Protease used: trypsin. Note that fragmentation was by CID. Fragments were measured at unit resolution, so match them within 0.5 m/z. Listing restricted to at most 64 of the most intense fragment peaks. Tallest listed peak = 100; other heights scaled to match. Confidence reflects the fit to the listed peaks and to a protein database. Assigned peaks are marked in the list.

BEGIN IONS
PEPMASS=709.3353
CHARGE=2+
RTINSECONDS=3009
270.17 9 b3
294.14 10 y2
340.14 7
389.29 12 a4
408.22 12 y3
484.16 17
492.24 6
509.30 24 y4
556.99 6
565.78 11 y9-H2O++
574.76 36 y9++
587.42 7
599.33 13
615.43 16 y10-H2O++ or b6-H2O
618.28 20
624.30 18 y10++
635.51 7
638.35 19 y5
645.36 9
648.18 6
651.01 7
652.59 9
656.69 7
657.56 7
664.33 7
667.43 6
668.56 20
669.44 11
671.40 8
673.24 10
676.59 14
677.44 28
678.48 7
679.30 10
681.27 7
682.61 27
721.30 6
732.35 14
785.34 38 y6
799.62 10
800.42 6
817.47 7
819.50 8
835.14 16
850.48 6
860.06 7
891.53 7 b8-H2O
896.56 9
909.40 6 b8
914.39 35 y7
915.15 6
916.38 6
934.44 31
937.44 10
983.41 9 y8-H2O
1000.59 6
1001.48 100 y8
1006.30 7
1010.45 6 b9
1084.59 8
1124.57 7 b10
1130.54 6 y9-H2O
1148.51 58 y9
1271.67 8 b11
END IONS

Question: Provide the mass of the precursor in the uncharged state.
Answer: 1416.656 Da, where the mass equals 2 times (m/z − 1.00728).

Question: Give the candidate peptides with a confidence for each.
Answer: LGVFSEM(ox)ETNFK (confident, 99%)

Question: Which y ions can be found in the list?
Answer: y2, y3, y4, y5, y6, y7, y8, y9 and y10.

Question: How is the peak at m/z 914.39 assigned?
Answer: You are looking at y7 at m/z 914.39, which corresponds to the last 7 residues (EMETNFK), charge 1+.

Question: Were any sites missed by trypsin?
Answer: No site was missed.

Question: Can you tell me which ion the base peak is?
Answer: It is y8 at m/z 1001.48: the last 8 residues (SEMETNFK), charge 1+.